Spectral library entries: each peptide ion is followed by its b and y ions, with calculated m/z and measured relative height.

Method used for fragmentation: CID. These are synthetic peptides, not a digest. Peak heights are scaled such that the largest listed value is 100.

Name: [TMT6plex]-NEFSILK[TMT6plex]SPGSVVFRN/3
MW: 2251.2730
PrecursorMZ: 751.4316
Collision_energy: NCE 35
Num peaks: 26
344.213 11 b1+
436.230 2 y3+
473.256 23 b2+
535.299 4 y4+
620.324 13 b3+
634.367 2 y5+
645.895 57 b7++
660.385 11 y10++
689.411 55 b8++
707.356 100 b4+
716.927 13 y11++
766.448 9 b10++
773.469 6 y12++
778.421 4 y7+
809.964 30 b11++
816.985 9 y13++
820.440 17 b5+
859.498 49 b12++
875.473 38 y8+
890.520 34 y14++
909.032 53 b13++
933.524 15 b6+
955.041 15 y15++
962.505 28 y9+
982.567 15 b14++
1319.763 2 y10+

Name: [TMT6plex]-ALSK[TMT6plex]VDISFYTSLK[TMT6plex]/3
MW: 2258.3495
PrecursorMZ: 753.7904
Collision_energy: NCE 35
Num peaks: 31
301.207 3 b1+
376.276 9 y1+
414.291 3 b2+
429.794 5 b4++
479.328 4 b5++
489.360 6 y2+
501.323 3 b3+
536.842 100 b6++
537.805 43 y7++
576.392 11 y3+
593.384 11 b7++
594.347 5 y8++
636.900 23 b8++
677.440 19 y4+
701.395 13 y10++
710.434 18 b9++
791.966 20 b10++
840.503 15 y5+
842.490 10 b11++
880.024 2 y11++
886.006 5 b12++
923.540 6 y12++
942.548 3 b13++
980.082 7 y13++
987.571 8 y6+
1072.677 2 b6+
1074.603 10 y7+
1185.761 1 b7+
1187.687 29 y8+
1302.714 2 y9+
1401.783 1 y10+

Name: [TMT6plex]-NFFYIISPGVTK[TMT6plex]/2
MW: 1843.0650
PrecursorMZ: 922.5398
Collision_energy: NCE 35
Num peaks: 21
344.213 10 b1+
376.276 19 y1+
477.323 17 y2+
491.282 21 b2+
576.392 4 y3+
633.413 10 y4+
638.350 36 b3+
730.466 100 y5+
801.413 78 b4+
817.498 81 y6+
914.497 26 b5+
930.582 33 y7+
1027.581 61 b6+
1043.666 28 y8+
1114.613 50 b7+
1206.729 25 y9+
1268.688 2 b9+
1353.798 15 y10+
1367.756 6 b10+
1468.804 5 b11+
1500.866 7 y11+

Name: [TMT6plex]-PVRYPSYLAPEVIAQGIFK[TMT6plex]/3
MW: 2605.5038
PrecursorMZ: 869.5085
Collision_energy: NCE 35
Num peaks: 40
376.276 17 y1+
411.258 3 y5++
465.274 1 b6++
523.344 50 y2+
546.806 6 b7++
582.393 2 b3+
603.348 17 b8++
636.428 18 y3+
638.866 27 b9++
665.900 12 y10++
687.393 5 b10++
693.450 71 y4+
701.419 3 y11++
745.456 5 b4+
751.914 64 b11++
801.448 100 b12++
821.508 31 y5+
839.492 5 y13++
842.509 6 b5+
857.990 23 b13++
892.545 46 y6+
893.509 81 b14++
929.541 2 b6+
931.535 1 y15++
957.538 93 b15++
986.049 60 b16++
1005.629 22 y7+
1042.591 63 b17++
1092.604 4 b7+
1104.698 6 y8+
1116.125 23 b18++
1205.688 9 b8+
1233.740 2 y9+
1276.725 36 b9+
1330.793 14 y10+
1401.830 2 y11+
1502.820 3 b11+
1601.889 3 b12+
1714.973 2 b13+
1786.010 2 b14+

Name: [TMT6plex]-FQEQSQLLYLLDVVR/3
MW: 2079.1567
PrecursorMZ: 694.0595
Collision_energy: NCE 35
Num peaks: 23
274.187 16 y2+
373.256 13 y3+
377.239 8 b1+
488.283 100 y4+
495.803 8 y8++
505.297 8 b2+
552.345 8 y9++
601.367 64 y5+
616.374 5 y10++
634.340 8 b3+
659.890 13 y11++
714.451 40 y6+
723.919 3 y12++
762.398 13 b4+
788.441 8 y13++
849.430 5 b5+
852.470 2 y14++
877.514 61 y7+
977.489 10 b6+
990.598 31 y8+
1090.573 11 b7+
1103.682 5 y9+
1203.657 8 b8+

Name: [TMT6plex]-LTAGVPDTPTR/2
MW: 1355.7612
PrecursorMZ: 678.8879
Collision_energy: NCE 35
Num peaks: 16
343.254 6 b1+
373.219 2 y3+
444.302 4 b2+
457.241 2 y9++
474.267 100 y4+
515.339 5 b3+
572.361 8 b4+
671.429 20 b5+
686.347 5 y6+
785.415 1 y7+
842.437 5 y8+
883.509 88 b7+
913.474 4 y9+
984.556 4 b8+
1014.521 11 y10+
1182.657 1 b10+